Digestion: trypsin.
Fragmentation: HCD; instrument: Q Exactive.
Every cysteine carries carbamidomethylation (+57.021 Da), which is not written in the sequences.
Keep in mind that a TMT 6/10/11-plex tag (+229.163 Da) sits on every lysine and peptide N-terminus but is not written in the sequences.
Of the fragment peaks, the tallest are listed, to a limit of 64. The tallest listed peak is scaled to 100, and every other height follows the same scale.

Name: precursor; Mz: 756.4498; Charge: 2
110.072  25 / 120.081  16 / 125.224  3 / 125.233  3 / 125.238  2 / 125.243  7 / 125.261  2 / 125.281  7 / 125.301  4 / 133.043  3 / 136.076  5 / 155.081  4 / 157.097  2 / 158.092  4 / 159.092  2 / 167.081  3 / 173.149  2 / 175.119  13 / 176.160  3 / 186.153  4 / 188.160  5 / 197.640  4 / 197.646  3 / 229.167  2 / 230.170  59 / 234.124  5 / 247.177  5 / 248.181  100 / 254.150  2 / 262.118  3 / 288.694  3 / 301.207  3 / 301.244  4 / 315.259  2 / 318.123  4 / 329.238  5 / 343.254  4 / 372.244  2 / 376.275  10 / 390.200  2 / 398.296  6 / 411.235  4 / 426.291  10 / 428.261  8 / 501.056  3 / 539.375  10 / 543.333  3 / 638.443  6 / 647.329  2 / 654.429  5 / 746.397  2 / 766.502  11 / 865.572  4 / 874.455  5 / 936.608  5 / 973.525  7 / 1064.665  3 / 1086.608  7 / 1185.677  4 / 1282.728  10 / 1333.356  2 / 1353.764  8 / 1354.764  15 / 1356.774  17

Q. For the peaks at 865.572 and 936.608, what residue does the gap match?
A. The match is alanine (A): gap 71.036, residue mass 71.037.

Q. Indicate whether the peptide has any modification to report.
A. None to report.

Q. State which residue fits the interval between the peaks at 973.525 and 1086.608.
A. Between the peaks lies a gap of 113.083, matching leucine or isoleucine (L/I), for which the residue mass is 113.084.

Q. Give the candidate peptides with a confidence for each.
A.
1. PVLVQVAQLCR: confident

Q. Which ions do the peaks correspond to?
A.
- y1, 175.119
- y5, 647.329
- y6, 746.397
- y7, 874.455
- y8, 973.525
- y9, 1086.608
- y10, 1185.677
- b2, 426.291
- b3, 539.375
- b4, 638.443
- b5, 766.502
- b6, 865.572
- b7, 936.608
- b8, 1064.665
- y1-NH3, 158.092
- y2-NH3, 318.123
- a2, 398.296
- immonium C(cam), 133.043
- intact tag, 230.170